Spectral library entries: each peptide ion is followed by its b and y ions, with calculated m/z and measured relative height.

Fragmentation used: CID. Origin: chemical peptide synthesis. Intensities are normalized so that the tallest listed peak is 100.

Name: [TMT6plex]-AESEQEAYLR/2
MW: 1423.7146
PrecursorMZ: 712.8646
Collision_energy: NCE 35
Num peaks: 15
288.203 3 y2
451.266 4 y3
498.243 1 y8 2+
517.282 23 b3
522.303 44 y4
562.765 3 y9 2+
646.325 30 b4
651.346 100 y5
774.383 17 b5
779.405 22 y6
903.426 42 b6
908.447 23 y7
974.463 30 b7
1137.526 20 b8
1250.610 15 b9

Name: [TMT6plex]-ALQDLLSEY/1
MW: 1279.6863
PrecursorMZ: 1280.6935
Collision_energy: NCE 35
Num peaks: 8
414.291 12 b2
542.350 20 b3
657.377 100 b4
770.461 68 b5
867.409 8 y7
883.545 64 b6
970.577 28 b7
1099.620 40 b8

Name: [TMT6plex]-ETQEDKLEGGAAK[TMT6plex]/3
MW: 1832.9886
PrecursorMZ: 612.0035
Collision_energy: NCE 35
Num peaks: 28
259.679 2 y3 2+
316.700 2 y5 2+
359.213 3 b1
376.276 39 y1
381.221 2 y6 2+
437.763 5 y7 2+
447.313 59 y2
480.745 11 b6 2+
501.811 1 y8 2+
518.350 20 y3
537.287 29 b7 2+
559.324 4 y9 2+
575.371 31 y4
588.319 9 b3
601.809 38 b8 2+
630.319 12 b9 2+
632.393 100 y5
658.830 14 b10 2+
687.875 1 y11 2+
694.349 38 b11 2+
717.362 2 b4
729.867 16 b12 2+
738.399 15 y12 2+
761.435 34 y6
832.389 1 b5
874.520 7 y7
960.484 3 b6
1073.568 2 b7